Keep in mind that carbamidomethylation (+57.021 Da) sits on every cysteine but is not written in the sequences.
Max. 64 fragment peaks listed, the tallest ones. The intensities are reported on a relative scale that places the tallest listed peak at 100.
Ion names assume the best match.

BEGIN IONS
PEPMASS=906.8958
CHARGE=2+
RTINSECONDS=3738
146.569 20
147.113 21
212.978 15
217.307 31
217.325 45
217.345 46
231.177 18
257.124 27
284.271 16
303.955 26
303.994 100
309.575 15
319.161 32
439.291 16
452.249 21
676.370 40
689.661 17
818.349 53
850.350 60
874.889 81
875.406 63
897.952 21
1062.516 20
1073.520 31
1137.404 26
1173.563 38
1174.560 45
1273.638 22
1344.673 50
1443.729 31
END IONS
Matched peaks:
y1	147.113
y3	319.161
y6	676.370
y9	1062.516
y14++	850.350
b9	1137.404
y14-CH4SO++	818.349
Peptide call: IPM[Oxidation]DMM[Oxidation]EQEPFLGDK [45%] / IPMDM[Oxidation]M[Oxidation]EQEPFLGDK [25%] / IPM[Oxidation]DM[Oxidation]MEQEPFLGDK [20%]
Too few site-determining ions to place the modification firmly.
Measured neutral mass: 1811.777 Da

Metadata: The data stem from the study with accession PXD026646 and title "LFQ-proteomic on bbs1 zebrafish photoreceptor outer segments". The specimen is from Danio rerio. Study of the role of Bbs1/BBSome in zebrafish photoreceptor outer segment protein composition. Outer segments were mechanically isolated and sucrose-gradient enriched from adult (5 month) zygotic bbs1 mutants and wild-type sibling controls (4 pooled samples each) and analysed by label-free quantitative proteomics. Recorded for this sample: material: photoreceptor outer segments (retina); genotype: bbs1 knockout; time: adult, 5 months; extract: sucrose gradient enriched outer segments. The digestion used trypsin. MS instrument: Q Exactive HF | fragmentation: HCD.